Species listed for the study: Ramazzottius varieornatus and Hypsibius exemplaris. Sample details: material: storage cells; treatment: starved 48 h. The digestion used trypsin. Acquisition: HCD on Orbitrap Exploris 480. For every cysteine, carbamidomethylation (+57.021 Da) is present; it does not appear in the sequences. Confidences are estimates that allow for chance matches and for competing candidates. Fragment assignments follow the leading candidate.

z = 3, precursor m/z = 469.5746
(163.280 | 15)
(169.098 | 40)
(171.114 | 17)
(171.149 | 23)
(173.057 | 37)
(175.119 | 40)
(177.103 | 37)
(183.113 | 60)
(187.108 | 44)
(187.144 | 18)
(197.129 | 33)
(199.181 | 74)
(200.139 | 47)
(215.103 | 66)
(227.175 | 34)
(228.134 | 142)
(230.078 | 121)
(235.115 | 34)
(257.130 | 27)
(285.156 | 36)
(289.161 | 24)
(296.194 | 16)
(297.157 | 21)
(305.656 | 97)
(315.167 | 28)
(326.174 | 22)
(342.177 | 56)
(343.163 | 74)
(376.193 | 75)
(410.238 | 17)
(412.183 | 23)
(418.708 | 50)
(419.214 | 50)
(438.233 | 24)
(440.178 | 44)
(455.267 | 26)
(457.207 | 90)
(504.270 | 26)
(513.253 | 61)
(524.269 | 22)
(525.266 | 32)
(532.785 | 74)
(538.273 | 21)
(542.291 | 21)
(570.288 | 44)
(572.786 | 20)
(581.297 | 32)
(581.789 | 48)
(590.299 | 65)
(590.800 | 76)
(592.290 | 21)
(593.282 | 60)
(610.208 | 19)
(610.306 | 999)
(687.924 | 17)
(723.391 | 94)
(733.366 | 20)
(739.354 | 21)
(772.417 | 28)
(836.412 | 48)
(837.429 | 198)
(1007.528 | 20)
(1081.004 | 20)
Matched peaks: int AV 171.114, int DG 173.057, y1 175.119, int VD-CO 187.108, a3 200.139, int VD 215.103, b3 228.134, int DGG 230.078, y4^2 257.130, int GLN 285.156, y2 289.161, y5^2 305.656, a4 315.167, int GGLN 342.177, b4 343.163, y3 376.193, y7^2 419.214, b6 457.207, y9^2 504.270, y4 513.253, y10-NH3^2 524.269, y10^2 532.785, a7 542.291, b7 570.288, y11-H2O^2 581.297, y11-NH3^2 581.789, y11^2 590.299, y11^2 M+1 590.800, y5-H2O 592.290, y5-NH3 593.282, y5 610.306, y6 723.391, y7 837.429, y9 1007.528
Best candidate: GAVDGGLNIPHSNR
Assignment confidence: 0.99
Modifications: none
Calculated monoisotopic mass: 1405.7062 Da
Matched intensity: 77%
Cleavages seen: 11 of 13
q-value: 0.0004
Precursor neutral mass: 1405.702 Da